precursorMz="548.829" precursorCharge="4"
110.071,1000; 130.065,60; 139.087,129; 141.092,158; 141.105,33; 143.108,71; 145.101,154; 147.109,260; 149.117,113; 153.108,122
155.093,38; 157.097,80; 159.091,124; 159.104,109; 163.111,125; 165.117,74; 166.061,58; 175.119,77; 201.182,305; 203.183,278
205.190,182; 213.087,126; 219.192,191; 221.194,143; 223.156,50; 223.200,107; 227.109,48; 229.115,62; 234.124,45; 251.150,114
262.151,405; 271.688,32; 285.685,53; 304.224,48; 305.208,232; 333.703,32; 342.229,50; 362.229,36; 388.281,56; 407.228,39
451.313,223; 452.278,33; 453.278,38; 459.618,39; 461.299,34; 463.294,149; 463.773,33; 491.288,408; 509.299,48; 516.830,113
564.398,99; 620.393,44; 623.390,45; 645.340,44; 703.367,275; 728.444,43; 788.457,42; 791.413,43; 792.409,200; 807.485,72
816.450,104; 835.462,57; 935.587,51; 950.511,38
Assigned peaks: 451.313 (y1 +K(itraq8)), 564.398 (y2 +L), 807.485 (y4 +NE), 620.393 (y5^2 +K(itraq8)), 459.618 (y6^3 +H), 491.288 (b1 +(itraq8)-W), 703.367 (b3 +PD), 816.450 (b4 +L), 463.294 (a1), 788.457 (a4), 110.071 (imm. H), 159.091 (imm. W), 305.208 (intact tag)
Possible sequences:
  (itraq8)-WPDLHK(itraq8)NELK(itraq8), 99%
Modifications: an iTRAQ 8-plex tag on the N-terminus, an iTRAQ 8-plex tag on K6 and an iTRAQ 8-plex tag on K10
Formula: C80[13C]21H162N25[15N]3O25
Theoretical neutral mass: 2191.2882 Da
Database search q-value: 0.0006

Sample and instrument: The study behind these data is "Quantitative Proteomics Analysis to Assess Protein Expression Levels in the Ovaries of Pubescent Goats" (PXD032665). Source species: Capra hircus. Sample details: strain: Anhui white goat; material: ovary; itraq mix: prepubertal and pubertal ovaries. enzyme=trypsin. Instrument = Q Exactive HF.